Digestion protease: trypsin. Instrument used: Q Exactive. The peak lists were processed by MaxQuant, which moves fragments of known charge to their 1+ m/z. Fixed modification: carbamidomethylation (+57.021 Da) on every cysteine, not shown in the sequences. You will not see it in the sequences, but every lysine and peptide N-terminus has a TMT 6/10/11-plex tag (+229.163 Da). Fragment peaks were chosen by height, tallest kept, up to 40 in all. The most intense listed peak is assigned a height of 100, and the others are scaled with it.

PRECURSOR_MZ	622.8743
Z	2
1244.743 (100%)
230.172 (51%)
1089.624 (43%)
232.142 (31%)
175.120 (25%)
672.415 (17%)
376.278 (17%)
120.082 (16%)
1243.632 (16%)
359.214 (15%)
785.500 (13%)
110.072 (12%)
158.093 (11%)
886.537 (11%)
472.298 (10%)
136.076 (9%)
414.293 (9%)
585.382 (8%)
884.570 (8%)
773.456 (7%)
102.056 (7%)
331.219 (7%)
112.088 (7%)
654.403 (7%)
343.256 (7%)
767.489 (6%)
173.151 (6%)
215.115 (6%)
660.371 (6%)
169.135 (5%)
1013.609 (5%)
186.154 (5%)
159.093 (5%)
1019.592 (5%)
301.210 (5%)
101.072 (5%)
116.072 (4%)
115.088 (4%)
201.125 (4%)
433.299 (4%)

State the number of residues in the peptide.
9 residues.

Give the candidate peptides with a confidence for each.
- ELLSLVEGR (prob. 0.99)

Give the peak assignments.
102.056 [imm E], 112.088 [imm R-NH3], 158.093 [y1-NH3], 175.120 [y1], 215.115 [y2-NH3], 230.172 [whole tag], 232.142 [y2], 331.219 [a1], 359.214 [b1], 472.298 [b2], 585.382 [b3], 654.403 [b4-H2O], 660.371 [y6], 672.415 [b4], 767.489 [b5-H2O], 773.456 [y7], 785.500 [b5], 884.570 [b6], 886.537 [y8], 1013.609 [b7], 1244.743 [precursor]